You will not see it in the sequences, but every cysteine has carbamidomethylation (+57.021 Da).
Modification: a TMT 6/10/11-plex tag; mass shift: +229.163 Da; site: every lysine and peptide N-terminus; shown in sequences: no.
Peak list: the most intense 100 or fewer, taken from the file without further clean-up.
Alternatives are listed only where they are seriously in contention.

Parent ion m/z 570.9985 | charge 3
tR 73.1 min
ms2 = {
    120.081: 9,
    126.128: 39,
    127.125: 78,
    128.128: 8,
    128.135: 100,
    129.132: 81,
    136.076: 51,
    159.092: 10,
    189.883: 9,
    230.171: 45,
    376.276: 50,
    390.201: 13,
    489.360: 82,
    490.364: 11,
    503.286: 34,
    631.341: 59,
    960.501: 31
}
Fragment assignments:
126.128: reporter ion
127.125: reporter ion
128.128: reporter ion
128.135: reporter ion
129.132: reporter ion
136.076: imm. Y
230.171: cleaved tag
376.276: y(1)
390.201: b(1)
489.360: y(2)
490.364: y(2) M+1
503.286: b(2)
631.341: b(3)
960.501: b(6)
Top candidate: CLQLTDYVIK
Reliability: 99%
Other possibilities: none in contention
Elemental formula: C72[13C]8H133N15[15N]2O21S; Calculated mass: 1709.9792 Da; Precursor mass error: -3.2 ppm; Intensity explained: 96%; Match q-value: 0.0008; Order not shown by the fragments: L4-D6, Y7-V8

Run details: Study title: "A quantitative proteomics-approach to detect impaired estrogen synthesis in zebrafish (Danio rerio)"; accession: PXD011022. The sample comes from Danio rerio. Experimental condition: material: liver; time: 21 days exposure. Digested with trypsin. MS instrument: Q Exactive.